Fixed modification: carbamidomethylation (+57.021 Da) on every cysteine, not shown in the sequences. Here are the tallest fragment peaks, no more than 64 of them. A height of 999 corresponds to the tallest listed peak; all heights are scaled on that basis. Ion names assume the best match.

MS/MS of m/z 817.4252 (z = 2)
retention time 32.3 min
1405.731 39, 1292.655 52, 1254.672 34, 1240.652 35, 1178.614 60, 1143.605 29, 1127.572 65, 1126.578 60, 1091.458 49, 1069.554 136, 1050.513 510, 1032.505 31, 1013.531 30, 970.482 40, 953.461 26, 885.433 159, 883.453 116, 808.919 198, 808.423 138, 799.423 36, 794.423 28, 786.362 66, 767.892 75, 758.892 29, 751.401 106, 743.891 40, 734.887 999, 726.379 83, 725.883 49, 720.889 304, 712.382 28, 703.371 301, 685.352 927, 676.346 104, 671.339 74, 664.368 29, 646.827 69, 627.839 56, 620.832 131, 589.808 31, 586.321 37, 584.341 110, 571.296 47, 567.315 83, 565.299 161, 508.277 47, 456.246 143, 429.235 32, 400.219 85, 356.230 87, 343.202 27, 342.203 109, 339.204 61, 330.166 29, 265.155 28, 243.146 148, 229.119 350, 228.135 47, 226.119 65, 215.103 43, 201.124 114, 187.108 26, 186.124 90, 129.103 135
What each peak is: 265.155 = y2 +VF, 508.277 = y4 +KD, 565.299 = y5 +G, 664.368 = y6 +V, 751.401 = y7 +S, 953.461 = y9 +SD, 1050.513 = y10 +P, 1178.614 = y11 +K, 589.808 = y11++, 1292.655 = y12 +N, 646.827 = y12++, 1405.731 = y13 +L, 703.371 = y13++, 767.892 = y14++ +E, 229.119 = b2 +VE, 342.203 = b3 +L, 456.246 = b4 +N, 584.341 = b5 +K, 883.453 = b8 +PSD, 970.482 = b9 +S, 1069.554 = b10 +V, 1126.578 = b11 +G, 1254.672 = b12 +K, 627.839 = b12++, 685.352 = b13++ +D, 734.887 = b14++ +V, 1032.505 = y10-H2O, 758.892 = y14-H2O++, 567.315 = b5-NH3, 676.346 = b13-H2O++, 725.883 = b14-H2O++, 726.379 = b14-NH3++, 201.124 = a2, 808.423 = p-H2O++, 808.919 = p-NH3++, 186.124 = int GK, 187.108 = int SV, 215.103 = int DV, 228.135 = int LN, 243.146 = int NK, 356.230 = int LNK, 400.219 = int VGKD, 1127.572 = b11 isotope
Sequences that fit:
  VELNKPSDSVGKDVF (99%)
Modifications: none | Elemental formula: C72H116N18O25 | Calculated monoisotopic mass: 1632.8359 Da | Cleavages seen: 13 of 14 | Observed mass: 1632.836 Da

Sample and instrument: Sample conditions: run type: standard. Fragmentation: HCD. Origin: chemical peptide synthesis.